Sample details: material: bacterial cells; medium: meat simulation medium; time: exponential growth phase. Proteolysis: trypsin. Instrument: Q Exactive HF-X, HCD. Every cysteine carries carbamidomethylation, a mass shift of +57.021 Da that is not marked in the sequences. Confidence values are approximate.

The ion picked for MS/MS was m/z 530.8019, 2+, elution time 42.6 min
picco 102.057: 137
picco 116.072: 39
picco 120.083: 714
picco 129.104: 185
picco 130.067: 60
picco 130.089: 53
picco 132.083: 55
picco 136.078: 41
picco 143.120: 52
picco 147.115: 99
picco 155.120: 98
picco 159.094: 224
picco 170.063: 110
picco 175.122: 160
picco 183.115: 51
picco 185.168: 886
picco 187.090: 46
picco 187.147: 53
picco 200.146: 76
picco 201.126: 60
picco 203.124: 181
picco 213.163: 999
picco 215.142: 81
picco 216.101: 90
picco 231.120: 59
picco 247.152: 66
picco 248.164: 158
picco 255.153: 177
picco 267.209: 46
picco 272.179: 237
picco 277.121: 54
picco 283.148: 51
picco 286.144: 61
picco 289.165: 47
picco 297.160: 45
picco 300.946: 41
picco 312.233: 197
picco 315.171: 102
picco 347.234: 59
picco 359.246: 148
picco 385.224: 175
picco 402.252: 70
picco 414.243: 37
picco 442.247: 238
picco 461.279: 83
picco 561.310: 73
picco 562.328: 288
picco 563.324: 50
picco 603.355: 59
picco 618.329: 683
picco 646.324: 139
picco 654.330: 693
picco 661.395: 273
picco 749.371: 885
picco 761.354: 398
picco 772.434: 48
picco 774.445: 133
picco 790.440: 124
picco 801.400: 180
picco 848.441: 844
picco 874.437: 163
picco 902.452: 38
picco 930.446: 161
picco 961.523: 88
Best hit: VLVMGSDIAR
Match confidence: secure, 99%
Modifications: none
Chemical formula: C45H81N13O14S
Precursor mass error: +13.7 ppm
Cleavages seen: 7 of 9
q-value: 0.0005
Stretches of unproven order: S6-D7, I8-A9
Assigned peaks:
y1 +R 175.122
y3 +IA 359.246
y5 +SD 561.310
y6 +G 618.329
y7 +M 749.371
y8 +V 848.441
y9 +L 961.523
b2 +VL 213.163
b3 +V 312.233
a2 185.168
int VM-CO 203.124
int VM 231.120
Probably mixed in: WLDDEINR, 2+, precursor 530.76. Ions: y2 289.165, y3 402.252, y5 646.324, y6 761.354, y7 874.437